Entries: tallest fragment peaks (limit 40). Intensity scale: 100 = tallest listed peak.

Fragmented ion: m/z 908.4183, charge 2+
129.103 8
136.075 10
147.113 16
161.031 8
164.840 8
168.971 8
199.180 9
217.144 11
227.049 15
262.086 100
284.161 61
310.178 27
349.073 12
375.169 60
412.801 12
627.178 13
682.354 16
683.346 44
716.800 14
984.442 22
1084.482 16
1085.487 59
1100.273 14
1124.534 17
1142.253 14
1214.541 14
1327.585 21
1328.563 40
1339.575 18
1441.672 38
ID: TC[Carbamidomethyl]LLNETGDEPFQ[Deamidated]YK
ID confidence: 95%
Formula: C79H118N18O29S
Theoretical neutral mass: 1814.8033 Da
Precursor error: +10.3 ppm
Explained intensity: 61%
Cleavages seen: 9 of 14
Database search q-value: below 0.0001
Measured neutral mass: 1814.822 Da
Order taken from the database: T1-C2, G8-E10, P11-Q13
Peaks accounted for:
129.10,y1-H2O
136.08,imm(Y)
147.11,y1
262.09,b2
310.18,y2
375.17,b3
683.35,y5
984.44,y8
1085.49,y9
1214.54,y10
1328.56,y11
1441.67,y12

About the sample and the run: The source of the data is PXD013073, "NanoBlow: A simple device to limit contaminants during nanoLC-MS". The analysed material came from Mus musculus. The sample: material: brain tryptic digest; dose: 100 ng peptide injected. Proteolytic enzyme: trypsin. Acquired on Q Exactive with HCD.